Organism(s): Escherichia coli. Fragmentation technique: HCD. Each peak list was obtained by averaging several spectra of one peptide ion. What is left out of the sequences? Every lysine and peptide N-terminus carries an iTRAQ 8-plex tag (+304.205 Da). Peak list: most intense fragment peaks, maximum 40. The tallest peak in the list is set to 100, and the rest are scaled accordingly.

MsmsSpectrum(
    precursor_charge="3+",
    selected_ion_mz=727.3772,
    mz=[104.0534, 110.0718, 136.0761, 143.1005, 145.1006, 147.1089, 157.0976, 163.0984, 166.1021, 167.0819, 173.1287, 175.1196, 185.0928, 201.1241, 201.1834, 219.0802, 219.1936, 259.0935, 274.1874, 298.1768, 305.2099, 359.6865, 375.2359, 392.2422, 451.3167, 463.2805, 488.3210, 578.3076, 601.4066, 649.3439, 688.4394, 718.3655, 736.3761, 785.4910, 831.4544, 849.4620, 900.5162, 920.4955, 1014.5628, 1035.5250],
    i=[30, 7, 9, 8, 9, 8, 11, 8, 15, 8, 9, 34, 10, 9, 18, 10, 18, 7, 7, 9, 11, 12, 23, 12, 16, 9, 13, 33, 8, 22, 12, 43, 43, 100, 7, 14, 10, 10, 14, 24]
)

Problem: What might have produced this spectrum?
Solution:
1) SADASLADMNDPSLITVR, 99%

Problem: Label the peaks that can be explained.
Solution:
  104.0534 Imm-M
  157.0976 int. PS-CO
  167.0819 int. PS-H2O
  173.1287 int. SL-CO
  175.1196 y(1)
  185.0928 int. PS
  201.1241 int. SL
  274.1874 y(2)
  298.1768 int. PSL
  305.2099 tag ion
  375.2359 y(3)
  392.2422 b(1)
  463.2805 b(2)
  488.3210 y(4)
  578.3076 b(3)
  601.4066 y(5)
  649.3439 b(4)
  688.4394 y(6)
  718.3655 b(5)-H2O
  736.3761 b(5)
  785.4910 y(7)
  831.4544 b(6)-H2O
  849.4620 b(6)
  900.5162 y(8)
  920.4955 b(7)
  1014.5628 y(9)
  1035.5250 b(8)

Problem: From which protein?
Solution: Protein HemX (hemX, P09127), residues 164 to 181.

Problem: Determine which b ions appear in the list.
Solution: b1, b2, b3, b4, b5, b6, b7 and b8.